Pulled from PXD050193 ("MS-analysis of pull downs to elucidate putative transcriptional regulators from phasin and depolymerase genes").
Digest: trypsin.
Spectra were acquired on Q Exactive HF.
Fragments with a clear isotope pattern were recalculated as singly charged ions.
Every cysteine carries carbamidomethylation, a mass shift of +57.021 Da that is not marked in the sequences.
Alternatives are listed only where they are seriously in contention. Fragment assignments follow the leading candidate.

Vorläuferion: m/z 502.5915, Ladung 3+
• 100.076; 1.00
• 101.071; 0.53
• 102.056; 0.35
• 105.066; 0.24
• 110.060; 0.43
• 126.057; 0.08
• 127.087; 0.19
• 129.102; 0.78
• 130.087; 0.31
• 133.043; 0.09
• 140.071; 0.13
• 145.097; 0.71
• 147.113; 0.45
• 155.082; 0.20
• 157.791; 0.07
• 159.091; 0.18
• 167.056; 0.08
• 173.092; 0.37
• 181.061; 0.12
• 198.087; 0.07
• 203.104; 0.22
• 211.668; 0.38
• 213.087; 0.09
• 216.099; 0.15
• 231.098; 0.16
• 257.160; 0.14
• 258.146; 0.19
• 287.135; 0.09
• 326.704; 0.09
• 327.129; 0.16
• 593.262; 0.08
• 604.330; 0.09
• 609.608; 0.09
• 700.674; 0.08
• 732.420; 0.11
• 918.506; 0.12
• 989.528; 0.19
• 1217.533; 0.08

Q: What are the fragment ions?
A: 129.102 [y1-H2O], 145.097 [a2], 101.071 [Q immonium], 147.113 [y1], 173.092 [b2], 102.056 [E immonium], 130.087 [y1-NH3], 155.082 [b2-H2O], 258.146 [y2-NH3], 159.091 [W immonium], 257.160 [y2-H2O], 918.506 [y7], 732.420 [y6], 604.330 [y5], 287.135 [internal SQA]

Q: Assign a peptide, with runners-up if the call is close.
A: ATESQAWKDTLQK
Conf.: confident, 99%
Other candidates: none found

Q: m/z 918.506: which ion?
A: What appears at m/z 918.506 is y7, namely the last 7 residues (WKDTLQK), charge 1+.

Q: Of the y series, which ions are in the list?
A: y1, y5, y6 and y7.